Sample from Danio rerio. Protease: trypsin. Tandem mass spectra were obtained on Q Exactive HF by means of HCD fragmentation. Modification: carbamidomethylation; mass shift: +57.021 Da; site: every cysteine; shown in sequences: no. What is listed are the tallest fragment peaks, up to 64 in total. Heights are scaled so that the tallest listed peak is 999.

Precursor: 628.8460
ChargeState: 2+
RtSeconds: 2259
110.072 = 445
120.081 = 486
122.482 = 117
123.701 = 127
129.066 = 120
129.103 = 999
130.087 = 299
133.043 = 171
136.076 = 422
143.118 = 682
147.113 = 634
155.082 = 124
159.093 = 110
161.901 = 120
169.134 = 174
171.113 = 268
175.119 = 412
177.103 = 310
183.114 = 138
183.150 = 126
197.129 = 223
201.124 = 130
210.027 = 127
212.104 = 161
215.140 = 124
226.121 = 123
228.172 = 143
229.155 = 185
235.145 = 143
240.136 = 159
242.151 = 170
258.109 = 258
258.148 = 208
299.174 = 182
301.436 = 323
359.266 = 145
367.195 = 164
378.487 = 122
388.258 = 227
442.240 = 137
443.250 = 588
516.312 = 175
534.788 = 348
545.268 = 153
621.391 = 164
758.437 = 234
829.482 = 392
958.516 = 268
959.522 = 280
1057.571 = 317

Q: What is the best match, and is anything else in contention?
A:
1. GIQEAELQLQK (0.99)

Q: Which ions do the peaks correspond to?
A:
129.103: y1-H2O+
130.087: y1-NH3+
143.118: a2+
147.113: y1+
171.113: b2+
258.148: y2-NH3+
299.174: b3+
388.258: y3+
516.312: y4+
534.788: y9-H2O++
758.437: y6+
829.482: y7+
958.516: y8+
959.522: y8+ isotope

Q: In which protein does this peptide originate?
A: Pyridoxal-dependent decarboxylase domain-containing protein 1 (pdxdc1, Q66HY8), residues 593 to 603.

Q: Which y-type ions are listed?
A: y1, y3, y4, y6, y7 and y8.

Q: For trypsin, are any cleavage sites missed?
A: Missed sites: 0.